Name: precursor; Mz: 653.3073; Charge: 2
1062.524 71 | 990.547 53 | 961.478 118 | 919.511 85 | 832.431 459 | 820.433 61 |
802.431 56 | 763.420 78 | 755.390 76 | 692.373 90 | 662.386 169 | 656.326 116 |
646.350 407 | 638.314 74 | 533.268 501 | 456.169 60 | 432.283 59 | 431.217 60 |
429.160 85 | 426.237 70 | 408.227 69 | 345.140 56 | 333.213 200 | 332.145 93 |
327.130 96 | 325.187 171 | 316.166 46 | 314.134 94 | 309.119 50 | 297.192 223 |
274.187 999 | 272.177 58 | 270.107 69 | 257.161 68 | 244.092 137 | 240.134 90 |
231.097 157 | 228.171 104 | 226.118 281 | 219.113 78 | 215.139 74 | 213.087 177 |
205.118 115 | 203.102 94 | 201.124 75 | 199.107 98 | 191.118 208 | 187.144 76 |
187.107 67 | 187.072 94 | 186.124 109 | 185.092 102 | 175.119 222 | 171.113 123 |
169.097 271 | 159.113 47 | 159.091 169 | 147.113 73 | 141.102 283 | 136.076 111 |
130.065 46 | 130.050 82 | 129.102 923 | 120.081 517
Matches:
* GGETEWLGSDVR - very strong
Modified residues: none
Monoisotopic mass: 1304.5997 Da
Precursor mass error: +0.3 ppm
Protein match: Catalase-peroxidase (katG, A0A177E2R1)
Location: 186-197
Measured neutral mass: 1304.600 Da
Order not fixed by the main ion series: G1-E3, G8-D10
Peak assignments: 159.09 [imm W]; 175.12 [y1]; 244.09 [b3]; 257.16 [y2-NH3]; 274.19 [y2]; 327.13 [b4-H2O]; 345.14 [b4]; 456.17 [b5-H2O]; 533.27 [y5]; 646.35 [y6]; 832.43 [y7]; 961.48 [y8]; 1062.52 [y9]

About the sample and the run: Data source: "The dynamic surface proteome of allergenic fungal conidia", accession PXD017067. Sample conditions: organism: Alternaria alternata; material: resting conidia. Enzymatic digestion was performed using trypsin. Spectrometer: Q Exactive.